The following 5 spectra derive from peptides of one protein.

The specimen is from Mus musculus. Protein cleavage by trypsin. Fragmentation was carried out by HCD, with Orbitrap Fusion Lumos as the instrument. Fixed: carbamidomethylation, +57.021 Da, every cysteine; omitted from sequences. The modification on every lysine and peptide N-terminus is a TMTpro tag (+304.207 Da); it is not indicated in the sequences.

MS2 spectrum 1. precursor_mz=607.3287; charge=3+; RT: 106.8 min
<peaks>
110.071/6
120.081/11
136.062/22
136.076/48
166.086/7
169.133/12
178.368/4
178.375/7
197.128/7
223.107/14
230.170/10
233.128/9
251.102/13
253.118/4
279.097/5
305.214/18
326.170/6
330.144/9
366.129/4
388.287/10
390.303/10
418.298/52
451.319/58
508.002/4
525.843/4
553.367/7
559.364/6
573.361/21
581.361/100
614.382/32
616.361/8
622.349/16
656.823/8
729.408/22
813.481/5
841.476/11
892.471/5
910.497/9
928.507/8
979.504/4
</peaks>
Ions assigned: y_1 = 451.319, y_2 = 614.382, y_3 = 729.408, y_4 = 892.471, y_5 = 979.504, b_1 = 418.298, b_2 = 581.361, b_4 = 841.476, b_5 = 928.507, b_5-H2O = 910.497, a_1 = 390.303, a_2 = 553.367, a_4 = 813.481, int YS-CO = 223.107, int YS = 251.102, int YD = 279.097, int SYD = 366.129, Y immonium = 136.076, intact tag = 305.214
Potential peptides:
1. LYPYSYDYK (0.99)

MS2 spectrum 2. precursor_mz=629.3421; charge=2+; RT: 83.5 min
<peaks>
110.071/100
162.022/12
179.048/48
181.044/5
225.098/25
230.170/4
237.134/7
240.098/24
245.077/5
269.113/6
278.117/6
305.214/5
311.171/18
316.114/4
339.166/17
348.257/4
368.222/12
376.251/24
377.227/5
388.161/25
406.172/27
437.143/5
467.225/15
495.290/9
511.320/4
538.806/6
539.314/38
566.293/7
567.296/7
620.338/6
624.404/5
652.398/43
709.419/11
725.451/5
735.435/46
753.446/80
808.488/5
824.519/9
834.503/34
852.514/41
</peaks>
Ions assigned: y_2 = 269.113, y_3 = 406.172, b_1 = 376.251, b_2 = 539.314, b_3 = 652.398, b_4 = 753.446, b_5 = 852.514, b_6++ = 495.290, b_7++ = 538.806, y_3-H2O = 388.161, b_4-H2O = 735.435, b_5-H2O = 834.503, a_1 = 348.257, a_2 = 511.320, a_3 = 624.404, a_4 = 725.451, a_5 = 824.519, precursor-H2O++ = 620.338, int HS = 225.098, int VH = 237.134, H immonium = 110.071, intact tag = 305.214
Potential peptides:
1. AYLTVHSY (0.99)

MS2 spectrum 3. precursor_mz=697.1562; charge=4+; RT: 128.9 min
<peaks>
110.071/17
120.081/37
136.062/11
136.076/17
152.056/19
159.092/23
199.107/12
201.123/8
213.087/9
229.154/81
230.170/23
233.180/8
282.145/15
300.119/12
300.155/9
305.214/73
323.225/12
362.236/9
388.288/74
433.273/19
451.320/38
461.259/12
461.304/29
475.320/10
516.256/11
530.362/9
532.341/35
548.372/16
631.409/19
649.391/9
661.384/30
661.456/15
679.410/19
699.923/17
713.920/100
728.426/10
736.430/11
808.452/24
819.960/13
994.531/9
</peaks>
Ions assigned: y_2 = 229.154, y_3 = 661.456, b_1 = 433.273, b_3 = 661.384, b_4 = 808.452, b_5 = 994.531, b_6++ = 713.920, b_8++ = 819.960, int PDS = 300.119, F immonium = 120.081, W immonium = 159.092, intact tag = 305.214
Potential peptides:
1. QIDFWKPDSATQVKPL (0.99)

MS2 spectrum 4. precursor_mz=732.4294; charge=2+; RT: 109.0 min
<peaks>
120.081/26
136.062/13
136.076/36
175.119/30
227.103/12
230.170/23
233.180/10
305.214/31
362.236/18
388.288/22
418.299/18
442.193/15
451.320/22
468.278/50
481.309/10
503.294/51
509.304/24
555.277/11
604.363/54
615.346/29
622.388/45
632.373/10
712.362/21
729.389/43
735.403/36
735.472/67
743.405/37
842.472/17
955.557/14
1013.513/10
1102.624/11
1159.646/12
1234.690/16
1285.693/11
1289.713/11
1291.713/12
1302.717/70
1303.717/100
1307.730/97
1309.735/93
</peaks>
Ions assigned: y_1 = 175.119, y_4 = 503.294, y_6 = 729.389, y_7 = 842.472, y_8 = 955.557, y_9 = 1102.624, b_1 = 362.236, b_2 = 509.304, b_3 = 622.388, b_4 = 735.472, y_6-NH3 = 712.362, a_2 = 481.309, int PESQ = 442.193, int PESQI = 555.277, F immonium = 120.081, intact tag = 305.214
Potential peptides:
1. GFLLPESQIR (0.99)

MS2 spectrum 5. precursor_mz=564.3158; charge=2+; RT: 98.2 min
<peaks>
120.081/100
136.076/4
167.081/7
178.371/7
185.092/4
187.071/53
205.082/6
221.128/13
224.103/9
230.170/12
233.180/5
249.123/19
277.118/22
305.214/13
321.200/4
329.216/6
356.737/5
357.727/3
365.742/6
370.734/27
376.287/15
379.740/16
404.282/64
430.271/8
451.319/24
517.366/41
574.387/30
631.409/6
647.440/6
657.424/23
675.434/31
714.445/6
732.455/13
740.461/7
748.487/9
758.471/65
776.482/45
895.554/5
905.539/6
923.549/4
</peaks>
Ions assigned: y_2 = 205.082, b_1 = 404.282, b_2 = 517.366, b_3 = 574.387, b_4 = 675.434, b_5 = 776.482, b_6 = 923.549, y_2-H2O = 187.071, b_4-H2O = 657.424, b_5-H2O = 758.471, b_6-H2O = 905.539, a_1 = 376.287, a_4 = 647.440, a_5 = 748.487, a_6 = 895.554, int TF-CO = 221.128, int TF = 249.123, int FE = 277.118, F immonium = 120.081, intact tag = 305.214
Potential peptides:
1. VIGTTFEG (0.99)

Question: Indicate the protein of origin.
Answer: Carboxypeptidase B (Cpb1, B2RS76).

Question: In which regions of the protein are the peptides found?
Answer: QIDFWKPDSATQVKPL (47-62), VIGTTFEG (142-149), AYLTVHSY (297-304), LYPYSYDYK (309-317), GFLLPESQIR (384-393).

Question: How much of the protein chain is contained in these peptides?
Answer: 51 of its 415 residues (12%).